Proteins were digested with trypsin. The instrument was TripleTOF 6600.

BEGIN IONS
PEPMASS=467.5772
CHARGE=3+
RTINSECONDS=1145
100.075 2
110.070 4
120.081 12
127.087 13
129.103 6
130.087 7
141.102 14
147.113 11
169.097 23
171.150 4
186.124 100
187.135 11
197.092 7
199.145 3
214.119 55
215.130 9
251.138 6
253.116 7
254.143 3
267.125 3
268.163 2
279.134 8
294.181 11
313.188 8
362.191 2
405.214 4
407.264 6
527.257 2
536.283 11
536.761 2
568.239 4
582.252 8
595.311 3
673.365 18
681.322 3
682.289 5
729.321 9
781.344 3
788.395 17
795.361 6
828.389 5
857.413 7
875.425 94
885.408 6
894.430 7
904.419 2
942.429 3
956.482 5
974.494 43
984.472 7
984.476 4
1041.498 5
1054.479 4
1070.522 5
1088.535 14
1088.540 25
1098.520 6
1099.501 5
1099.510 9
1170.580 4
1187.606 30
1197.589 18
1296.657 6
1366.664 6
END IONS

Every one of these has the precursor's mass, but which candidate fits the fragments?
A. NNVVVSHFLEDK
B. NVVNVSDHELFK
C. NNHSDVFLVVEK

Pick B, NVVNVSDHELFK. b and y ions matched: 4 for A, 11 for B and 1 for C.

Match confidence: near certain
Labelled peaks: 110.07 = imm. H | 120.08 = imm. F | 129.10 = y1-H2O | 130.09 = y1-NH3 | 147.11 = y1 | 171.15 = int(VV-CO) | 186.12 = a2 | 197.09 = b2-NH3 | 199.15 = int(VV) | 214.12 = b2 | 294.18 = y2 | 313.19 = b3 | 407.26 = y3 | 527.26 = int(HELF) | 673.37 = y5 | 788.40 = y6 | 857.41 = y7-H2O | 875.43 = y7 | 956.48 = y8-H2O | 974.49 = y8 | 1070.52 = y9-H2O | 1088.54 = y9 | 1170.58 = y10-NH3 | 1187.61 = y10